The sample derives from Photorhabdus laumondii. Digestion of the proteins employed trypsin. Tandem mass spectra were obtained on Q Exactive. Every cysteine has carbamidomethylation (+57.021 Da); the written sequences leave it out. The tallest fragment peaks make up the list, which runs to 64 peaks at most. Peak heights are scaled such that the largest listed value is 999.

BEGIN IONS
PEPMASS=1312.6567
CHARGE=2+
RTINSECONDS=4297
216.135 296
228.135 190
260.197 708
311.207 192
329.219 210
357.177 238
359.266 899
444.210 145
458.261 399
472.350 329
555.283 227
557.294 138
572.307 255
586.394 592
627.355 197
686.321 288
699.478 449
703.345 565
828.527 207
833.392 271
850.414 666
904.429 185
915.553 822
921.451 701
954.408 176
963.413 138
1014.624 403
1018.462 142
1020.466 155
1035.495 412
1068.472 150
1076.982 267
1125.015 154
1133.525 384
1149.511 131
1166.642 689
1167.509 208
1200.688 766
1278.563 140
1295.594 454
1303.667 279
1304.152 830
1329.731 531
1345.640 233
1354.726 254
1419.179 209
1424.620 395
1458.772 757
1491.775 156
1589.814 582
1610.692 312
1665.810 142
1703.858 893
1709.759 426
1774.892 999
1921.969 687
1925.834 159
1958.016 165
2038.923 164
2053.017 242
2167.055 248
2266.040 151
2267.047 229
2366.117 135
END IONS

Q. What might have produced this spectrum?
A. SKLENMFANMEEGEVSELNIVLK (high, 99%)

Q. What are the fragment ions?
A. 260.20 y2; 359.27 y3; 472.35 y4; 586.39 y5; 699.48 y6; 828.53 y7; 915.55 y8; 1014.62 y9; 1200.69 y11; 1329.73 y12; 1458.77 y13; 1589.81 y14; 1703.86 y15; 1774.89 y16; 1921.97 y17; 2053.02 y18; 2167.06 y19; 216.14 b2; 329.22 b3; 458.26 b4; 572.31 b5; 703.35 b6; 850.41 b7; 921.45 b8; 1035.50 b9; 1424.62 b12; 1610.69 b14; 1709.76 b15; 1925.83 b17; 963.41 b17^2; 2038.92 b18; 1076.98 b19^2; 2266.04 b20; 1133.53 b20^2; 311.21 b3-H2O; 555.28 b5-NH3; 686.32 b6-NH3; 833.39 b7-NH3; 904.43 b8-NH3; 1018.46 b9-NH3; 1149.51 b10-NH3; 1278.56 b11-NH3; 954.41 b17-H2O^2; 1068.47 b19-NH3^2; 1125.02 b20-NH3^2; 1304.15 precursor-NH3^2; 228.14 internal-LN; 357.18 internal-LEN; 444.21 internal-SELN; 2267.05 b20 M+1

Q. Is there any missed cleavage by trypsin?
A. 1, on the C-terminal side of K2.